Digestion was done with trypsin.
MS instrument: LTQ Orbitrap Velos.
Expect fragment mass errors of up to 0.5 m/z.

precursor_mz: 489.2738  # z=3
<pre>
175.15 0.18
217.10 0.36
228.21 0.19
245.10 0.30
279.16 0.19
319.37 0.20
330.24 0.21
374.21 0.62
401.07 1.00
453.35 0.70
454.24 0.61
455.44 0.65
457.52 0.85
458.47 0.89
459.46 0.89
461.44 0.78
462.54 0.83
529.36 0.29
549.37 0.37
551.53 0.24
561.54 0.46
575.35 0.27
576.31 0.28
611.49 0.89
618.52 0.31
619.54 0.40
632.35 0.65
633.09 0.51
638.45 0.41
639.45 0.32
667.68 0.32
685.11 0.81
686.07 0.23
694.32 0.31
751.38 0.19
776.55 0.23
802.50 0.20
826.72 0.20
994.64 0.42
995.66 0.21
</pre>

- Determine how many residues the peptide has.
  The peptide is 14 residues long.

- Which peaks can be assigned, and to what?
  y6+ (638.45); y8+ (826.72); y10+ (994.64); y13++ (685.11); b2+ (245.10); b11++ (575.35); b5-H2O+ (551.53); a2+ (217.10); y10+ M+1 (995.66)

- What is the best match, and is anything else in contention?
  PFVKPASTFSSAVK [confident]

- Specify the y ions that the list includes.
  y6, y8, y10 and y13.

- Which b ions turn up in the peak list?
  b2 and b11.

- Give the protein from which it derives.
  SAC3 family protein A (SAC3A, F4IUY8), residues 556 to 569; number of other genes with the same peptide: 3.